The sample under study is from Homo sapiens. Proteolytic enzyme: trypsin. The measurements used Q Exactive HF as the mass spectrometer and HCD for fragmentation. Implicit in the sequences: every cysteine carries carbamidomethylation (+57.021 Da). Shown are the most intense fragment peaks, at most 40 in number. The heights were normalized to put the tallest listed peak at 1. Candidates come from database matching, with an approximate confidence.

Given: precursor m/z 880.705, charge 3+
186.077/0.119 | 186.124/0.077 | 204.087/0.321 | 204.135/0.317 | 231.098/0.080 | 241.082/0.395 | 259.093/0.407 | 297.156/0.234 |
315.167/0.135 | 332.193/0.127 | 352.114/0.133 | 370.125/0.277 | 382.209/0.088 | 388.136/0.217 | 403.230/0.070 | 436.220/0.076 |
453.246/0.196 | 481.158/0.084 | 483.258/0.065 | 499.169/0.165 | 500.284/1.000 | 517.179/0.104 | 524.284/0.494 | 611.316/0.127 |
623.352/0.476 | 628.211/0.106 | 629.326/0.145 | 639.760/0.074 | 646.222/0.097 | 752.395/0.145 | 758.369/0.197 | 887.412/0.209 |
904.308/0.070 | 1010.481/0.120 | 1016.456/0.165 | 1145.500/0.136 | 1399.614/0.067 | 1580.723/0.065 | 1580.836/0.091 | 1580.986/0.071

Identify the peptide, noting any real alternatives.
ALS[Phospho]QAAVEEEEEEEEEEEPAQGK, probability 90%

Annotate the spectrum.
mz,ion
186.124,y2-18
204.135,y2
231.098,EE-28 internal
241.082,EE-18 internal
259.093,EE internal
297.156,PAQ internal
315.167,y6^2
332.193,y3
370.125,EEE-18 internal
382.209,b4-98
388.136,EEE internal
403.230,y4
453.246,b5-98
483.258,y5-17
500.284,y5
517.179,EEEE internal
524.284,b6-98
611.316,y6-18
623.352,b7-98
629.326,y6
752.395,b8-98
758.369,y7
887.412,y8
1010.481,b10-98
1016.456,y9
1145.500,y10

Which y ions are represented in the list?
y2, y3, y4, y5, y6, y7, y8, y9 and y10.

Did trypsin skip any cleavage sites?
The peptide contains none.